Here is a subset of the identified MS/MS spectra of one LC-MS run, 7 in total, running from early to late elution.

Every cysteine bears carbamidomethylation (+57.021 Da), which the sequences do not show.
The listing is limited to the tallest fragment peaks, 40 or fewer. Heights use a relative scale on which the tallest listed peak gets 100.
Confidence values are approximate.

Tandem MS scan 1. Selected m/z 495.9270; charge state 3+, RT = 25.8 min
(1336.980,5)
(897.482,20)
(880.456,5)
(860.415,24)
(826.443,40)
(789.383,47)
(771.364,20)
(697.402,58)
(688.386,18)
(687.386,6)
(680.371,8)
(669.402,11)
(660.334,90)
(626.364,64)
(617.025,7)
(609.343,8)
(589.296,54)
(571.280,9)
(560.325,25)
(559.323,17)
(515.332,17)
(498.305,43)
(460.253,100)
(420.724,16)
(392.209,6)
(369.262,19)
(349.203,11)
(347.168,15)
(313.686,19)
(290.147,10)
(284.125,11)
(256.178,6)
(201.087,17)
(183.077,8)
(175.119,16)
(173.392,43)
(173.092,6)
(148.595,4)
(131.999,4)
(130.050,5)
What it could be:
1. RVLEQAEAEGLDR [very strong]
Chemical formula: C61H104N20O23 | Precursor mass error: +0.6 ppm | Intensity explained: 78% | Observed mass: 1484.759 Da
Matched peaks: {"y1 +R": 175.12, "y2 +D": 290.15, "y4 +GL": 460.25, "y5 +E": 589.30, "y6 +A": 660.33, "y7 +E": 789.38, "y8 +A": 860.42, "b2 +RV": 256.18, "b3 +L": 369.26, "b4 +E": 498.31, "b5 +Q": 626.36, "b5^2": 313.69, "b6 +A": 697.40, "b6^2": 349.20, "b7 +E": 826.44, "b8 +A": 897.48, "y5-H2O": 571.28, "y7-H2O": 771.36, "b5-NH3": 609.34, "b6-NH3": 680.37, "b8-NH3": 880.46, "a6": 669.40, "int. AE-CO": 173.09, "int. AE-H2O": 183.08, "int. AE": 201.09}

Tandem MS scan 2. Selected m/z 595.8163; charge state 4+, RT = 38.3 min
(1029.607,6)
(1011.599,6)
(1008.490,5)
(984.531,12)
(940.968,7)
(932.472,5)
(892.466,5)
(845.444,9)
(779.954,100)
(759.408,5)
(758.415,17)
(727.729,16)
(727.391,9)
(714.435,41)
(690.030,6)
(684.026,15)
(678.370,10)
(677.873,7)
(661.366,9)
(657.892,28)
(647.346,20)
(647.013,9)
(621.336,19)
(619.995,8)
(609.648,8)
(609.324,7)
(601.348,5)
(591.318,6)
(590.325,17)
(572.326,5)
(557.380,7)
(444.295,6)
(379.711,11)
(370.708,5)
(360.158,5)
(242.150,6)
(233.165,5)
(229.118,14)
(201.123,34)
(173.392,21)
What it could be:
1. EALQLGHNYIGTEHM[+15.9949]LLGLVR [strong]
Chemical formula: C105H170N30O31S | Precursor mass error: -0.3 ppm | Intensity explained: 23% | Observed mass: 2379.236 Da
Matched peaks: {"y4": 444.30, "y5 +L": 557.38, "y11^2": 621.34, "y12^2 +I": 677.87, "y13^2 +Y": 759.41, "y16^3 +GHN": 609.32, "y17^3 +L": 647.01, "y19^3 +LQ": 727.39, "b9-H2O": 1008.49, "parent-H2O^4": 591.32, "y17^3+i": 647.35, "y12^2+i": 678.37, "y19^3+i": 727.73}

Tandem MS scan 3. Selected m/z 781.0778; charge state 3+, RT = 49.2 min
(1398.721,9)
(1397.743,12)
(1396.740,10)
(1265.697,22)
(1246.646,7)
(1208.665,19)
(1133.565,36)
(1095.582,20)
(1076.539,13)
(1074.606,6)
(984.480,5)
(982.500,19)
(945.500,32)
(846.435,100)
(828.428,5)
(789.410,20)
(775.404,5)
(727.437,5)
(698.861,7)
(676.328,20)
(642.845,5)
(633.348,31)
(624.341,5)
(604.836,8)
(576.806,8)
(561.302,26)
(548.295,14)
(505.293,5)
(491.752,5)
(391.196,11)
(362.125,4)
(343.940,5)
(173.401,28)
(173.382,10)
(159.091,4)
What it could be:
1. GAGSLRPVDELLGMVGLDGLSER [strong]
Chemical formula: C99H169N29O34S | Precursor mass error: +0.4 ppm | Intensity explained: 83% | Observed mass: 2340.212 Da
Matched peaks: {"y3 +SER": 391.20, "y5 +GL": 561.30, "y6 +D": 676.33, "y7 +L": 789.41, "y8 +G": 846.44, "y9 +V": 945.50, "y10 +M": 1076.54, "y11 +G": 1133.57, "y12 +L": 1246.65, "b10": 982.50, "b10^2": 491.75, "b11 +L": 1095.58, "b11^2": 548.30, "b12 +L": 1208.67, "b12^2": 604.84, "b13 +G": 1265.70, "b13^2": 633.35, "b14 +M": 1396.74, "b14^2": 698.86, "y8-H2O": 828.43, "b13-H2O^2": 624.34, "parent-NH3^3": 775.40, "b14+i": 1397.74}

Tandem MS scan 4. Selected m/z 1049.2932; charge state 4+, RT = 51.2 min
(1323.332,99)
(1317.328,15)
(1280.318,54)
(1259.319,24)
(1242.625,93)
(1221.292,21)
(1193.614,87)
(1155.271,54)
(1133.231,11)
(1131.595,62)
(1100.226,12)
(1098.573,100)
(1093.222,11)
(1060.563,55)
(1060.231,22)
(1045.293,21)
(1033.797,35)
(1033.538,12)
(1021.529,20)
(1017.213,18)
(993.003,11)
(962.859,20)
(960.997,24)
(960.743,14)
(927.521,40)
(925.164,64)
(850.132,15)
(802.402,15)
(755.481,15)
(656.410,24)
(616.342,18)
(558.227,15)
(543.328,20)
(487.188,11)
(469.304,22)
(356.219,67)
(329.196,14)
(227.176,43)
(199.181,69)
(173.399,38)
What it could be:
1. IIELM[+15.9949]DAVDEYIPEPDRPLDRPFLMPIEDVLTIPGR [strong]
Chemical formula: C189H301N45O58S2 | Precursor mass error: +0.2 ppm | Intensity explained: 78% | Observed mass: 4193.144 Da
Matched peaks: {"y3 +PGR": 329.20, "y5 +TI": 543.33, "y6 +L": 656.41, "y7 +V": 755.48, "y16^2": 927.52, "y24^3": 925.16, "y25^3 +I": 962.86, "y26^3 +Y": 1017.21, "y27^3 +E": 1060.23, "y28^3 +D": 1098.57, "y29^3 +V": 1131.60, "y30^3 +A": 1155.27, "y31^3 +D": 1193.61, "y32^3 +M[+15.9949]": 1242.63, "y33^3 +L": 1280.32, "y34^3 +E": 1323.33, "b2 +II": 227.18, "b3 +E": 356.22, "b4 +L": 469.30, "b5 +M[+15.9949]": 616.34, "b7 +DA": 802.40, "a2": 199.18, "y27^3+i": 1060.56}

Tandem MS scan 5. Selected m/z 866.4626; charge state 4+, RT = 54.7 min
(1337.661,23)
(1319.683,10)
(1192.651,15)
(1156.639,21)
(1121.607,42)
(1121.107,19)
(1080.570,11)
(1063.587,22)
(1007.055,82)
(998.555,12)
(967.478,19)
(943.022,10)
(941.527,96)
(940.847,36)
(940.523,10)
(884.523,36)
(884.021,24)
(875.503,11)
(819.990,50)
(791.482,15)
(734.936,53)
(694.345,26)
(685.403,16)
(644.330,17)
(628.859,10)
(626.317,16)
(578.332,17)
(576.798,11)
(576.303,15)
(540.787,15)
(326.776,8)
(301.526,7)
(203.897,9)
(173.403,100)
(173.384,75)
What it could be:
1. VTLDNTPPELAADIMDQGIVLTGGGALLAGLDRR [strong]
Chemical formula: C149H252N42O50S | Precursor mass error: +0.7 ppm | Intensity explained: 65% | Observed mass: 3461.821 Da
Matched peaks: {"y12^2": 578.33, "y13^2 +T": 628.86, "y14^2 +L": 685.40, "y15^2 +V": 734.94, "y16^2 +I": 791.48, "y17^2 +G": 819.99, "y18^2 +Q": 884.02, "y19^2 +D": 941.53, "y20^2 +M": 1007.06, "y21^2 +I": 1063.59, "y22^2 +D": 1121.11, "y23^2 +A": 1156.64, "y28^3": 940.52, "b6": 644.33, "b9 +PPE": 967.48, "b10 +L": 1080.57, "b13 +AAD": 1337.66, "y18-NH3^2": 875.50, "y20-NH3^2": 998.56, "b6-H2O": 626.32, "y18^2+i": 884.52, "y22^2+i": 1121.61}

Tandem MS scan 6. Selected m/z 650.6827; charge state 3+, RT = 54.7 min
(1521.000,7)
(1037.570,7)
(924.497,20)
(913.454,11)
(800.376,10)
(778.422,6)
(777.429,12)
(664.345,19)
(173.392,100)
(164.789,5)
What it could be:
1. DVKDQDVLLFIDNIFR [strong]
Chemical formula: C89H140N22O27 | Precursor mass error: +0.2 ppm | Intensity explained: 40% | Observed mass: 1949.026 Da
Matched peaks: {"y5": 664.35, "y6 +I": 777.43, "y7 +F": 924.50, "y8 +L": 1037.57, "b7": 800.38, "b8 +L": 913.45}

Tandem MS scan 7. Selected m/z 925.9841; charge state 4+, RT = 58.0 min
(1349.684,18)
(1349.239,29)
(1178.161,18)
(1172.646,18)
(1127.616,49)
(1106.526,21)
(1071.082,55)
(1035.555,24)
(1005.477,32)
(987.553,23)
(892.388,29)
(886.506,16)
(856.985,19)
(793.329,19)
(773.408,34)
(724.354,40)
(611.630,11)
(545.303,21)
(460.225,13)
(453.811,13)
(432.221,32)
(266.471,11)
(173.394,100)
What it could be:
1. AM[+15.9949]LQDM[+15.9949]AVLTGGQVIAEEVGLKLENATLDLLGEAR [strong]
Chemical formula: C158H270N42O55S2 | Precursor mass error: +0.3 ppm | Intensity explained: 63% | Observed mass: 3699.907 Da
Matched peaks: {"y4": 432.22, "y5 +L": 545.30, "y7 +DL": 773.41, "y8 +L": 886.51, "y9 +T": 987.55, "y11 +NA": 1172.65, "y16^2": 856.99, "y19^2 +EEV": 1035.56, "y20^2 +A": 1071.08, "y21^2 +I": 1127.62, "b4": 460.23, "b7 +DM[+15.9949]A": 793.33, "b8 +V": 892.39, "b9 +L": 1005.48, "b10 +T": 1106.53}

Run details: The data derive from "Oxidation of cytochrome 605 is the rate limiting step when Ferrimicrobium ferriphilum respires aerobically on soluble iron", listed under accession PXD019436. Species sampled: Ferrimicrobium acidiphilum DSM 19497. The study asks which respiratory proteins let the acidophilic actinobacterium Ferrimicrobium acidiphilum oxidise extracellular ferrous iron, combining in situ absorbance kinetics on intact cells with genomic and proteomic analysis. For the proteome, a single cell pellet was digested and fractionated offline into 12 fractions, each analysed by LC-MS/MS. Conditions of this sample: run type: fraction series; strain: DSM 19497; material: cells; fraction: basic reverse phase fraction 03. Digested with trypsin. The instrument was Orbitrap Fusion, and the fragmentation method was HCD.